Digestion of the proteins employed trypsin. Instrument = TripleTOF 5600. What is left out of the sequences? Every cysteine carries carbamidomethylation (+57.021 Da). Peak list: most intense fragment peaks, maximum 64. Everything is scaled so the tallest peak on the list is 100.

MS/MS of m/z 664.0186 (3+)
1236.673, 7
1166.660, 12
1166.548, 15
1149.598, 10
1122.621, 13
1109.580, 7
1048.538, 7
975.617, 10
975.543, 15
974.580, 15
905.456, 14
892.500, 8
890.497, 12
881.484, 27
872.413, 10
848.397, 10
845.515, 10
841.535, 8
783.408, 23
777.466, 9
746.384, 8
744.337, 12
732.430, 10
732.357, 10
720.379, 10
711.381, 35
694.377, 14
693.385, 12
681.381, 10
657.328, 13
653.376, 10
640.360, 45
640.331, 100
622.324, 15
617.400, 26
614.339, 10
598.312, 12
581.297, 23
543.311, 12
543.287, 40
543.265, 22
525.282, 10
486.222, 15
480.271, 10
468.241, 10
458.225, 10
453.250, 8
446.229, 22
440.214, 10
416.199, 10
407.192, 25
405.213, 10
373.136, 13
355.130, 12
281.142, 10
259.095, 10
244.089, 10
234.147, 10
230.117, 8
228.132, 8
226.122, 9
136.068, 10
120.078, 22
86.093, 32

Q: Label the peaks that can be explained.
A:
y2	234.147
y4	446.229
y5	543.287
y6	640.331
y7	711.381
y9	881.484
b2	259.095
b3	373.136
b4	486.222
b9	1109.580
y5-H2O	525.282
y6-H2O	622.324
b3-H2O	355.130
b5-H2O	581.297
a4	458.225
imm(F)	120.078

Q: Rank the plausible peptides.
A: EENIIYSFLGLAPPPDSK
Chance of being right: 99%
Other possibilities: -

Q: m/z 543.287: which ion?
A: m/z 543.287: y5, the last 5 residues (PPDSK), charge 1+.

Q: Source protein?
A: SH3 domain-binding glutamic acid-rich protein (SH3BGR, P55822), residues 150 to 167.